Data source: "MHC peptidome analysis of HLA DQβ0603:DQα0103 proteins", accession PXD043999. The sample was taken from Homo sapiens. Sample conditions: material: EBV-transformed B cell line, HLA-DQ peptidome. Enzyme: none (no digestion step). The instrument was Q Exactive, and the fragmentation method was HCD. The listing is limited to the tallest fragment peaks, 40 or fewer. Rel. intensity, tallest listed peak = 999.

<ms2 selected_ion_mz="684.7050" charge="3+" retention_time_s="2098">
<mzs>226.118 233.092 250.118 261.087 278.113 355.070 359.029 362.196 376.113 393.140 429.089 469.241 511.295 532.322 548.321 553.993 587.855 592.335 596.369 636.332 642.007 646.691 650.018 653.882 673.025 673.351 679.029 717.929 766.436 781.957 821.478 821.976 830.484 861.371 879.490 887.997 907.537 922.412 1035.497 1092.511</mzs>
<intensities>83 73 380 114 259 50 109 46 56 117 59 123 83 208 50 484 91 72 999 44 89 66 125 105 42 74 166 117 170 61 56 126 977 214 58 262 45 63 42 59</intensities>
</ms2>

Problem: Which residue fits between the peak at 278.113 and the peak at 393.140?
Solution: The distance between the peaks is 115.027, which fits the residue mass of aspartate (D), 115.027.

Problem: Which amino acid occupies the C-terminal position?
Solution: Lysine, K.

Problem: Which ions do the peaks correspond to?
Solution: {"907.537": "y8", "532.322": "y9 2+", "596.369": "y10 2+", "653.882": "y11 2+", "717.929": "y12 2+", "781.957": "y13 2+", "830.484": "y14 2+", "553.993": "y14 3+", "887.997": "y15 2+", "592.335": "y15 3+", "646.691": "y16 3+", "278.113": "b2", "393.140": "b3", "861.371": "b7", "587.855": "y10-NH3 2+", "821.478": "y14-H2O 2+", "821.976": "y14-NH3 2+", "879.490": "y15-NH3 2+", "261.087": "b2-NH3", "376.113": "b3-NH3", "250.118": "a2", "679.029": "p-NH3 3+", "226.118": "int(PQ)", "469.241": "int(DPQK)"}

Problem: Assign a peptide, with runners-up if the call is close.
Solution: NYDPQKDKRFSGTVRLK
Confidence in the match: confident
Competing matches: none